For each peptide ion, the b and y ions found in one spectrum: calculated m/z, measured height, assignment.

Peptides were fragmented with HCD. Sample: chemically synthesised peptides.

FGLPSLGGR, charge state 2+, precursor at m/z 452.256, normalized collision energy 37
175.119 ... 70 (y1)
205.097 ... 260 (b2)
232.140 ... 10 (y2)
289.162 ... 110 (y3)
293.669 ... 190 (y6^2)
402.246 ... 170 (y4)
489.278 ... 460 (y5)
586.331 ... 1000 (y6)
699.415 ... 30 (y7)
756.436 ... 100 (y8)

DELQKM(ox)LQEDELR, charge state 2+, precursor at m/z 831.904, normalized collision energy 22
175.119 ... 158 (y1)
245.077 ... 263 (b2)
288.203 ... 342 (y2)
358.161 ... 263 (b3)
417.246 ... 368 (y3)
486.219 ... 263 (b4)
532.273 ... 184 (y4)
589.298 ... 237 (y9^2)
614.314 ... 79 (b5)
653.327 ... 421 (y10^2)
661.315 ... 184 (y5)
709.869 ... 790 (y11^2)
761.350 ... 132 (b6)
774.390 ... 1000 (y12^2)
789.374 ... 316 (y6)
874.434 ... 184 (b7)
902.458 ... 316 (y7)
1002.492 ... 79 (b8)
1049.493 ... 447 (y8)
1131.535 ... 79 (b9)
1177.588 ... 237 (y9)
1246.562 ... 132 (b10)
1305.647 ... 53 (y10)
1375.605 ... 53 (b11)

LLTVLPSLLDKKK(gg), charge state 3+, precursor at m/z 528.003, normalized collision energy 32
227.175 ... 200 (b2)
261.156 ... 60 (y1)
328.223 ... 40 (b3)
373.232 ... 20 (y5^2)
389.251 ... 100 (y2)
427.292 ... 20 (b4)
429.774 ... 30 (y6^2)
473.290 ... 60 (y7^2)
517.346 ... 120 (y3)
521.816 ... 1000 (y8^2)
578.358 ... 470 (y9^2)
627.893 ... 60 (y10^2)
632.373 ... 130 (y4)
678.417 ... 270 (y11^2)
734.958 ... 50 (y12^2)
745.457 ... 140 (y5)
858.541 ... 60 (y6)
945.573 ... 120 (y7)
1042.625 ... 610 (y8)
1155.710 ... 70 (y9)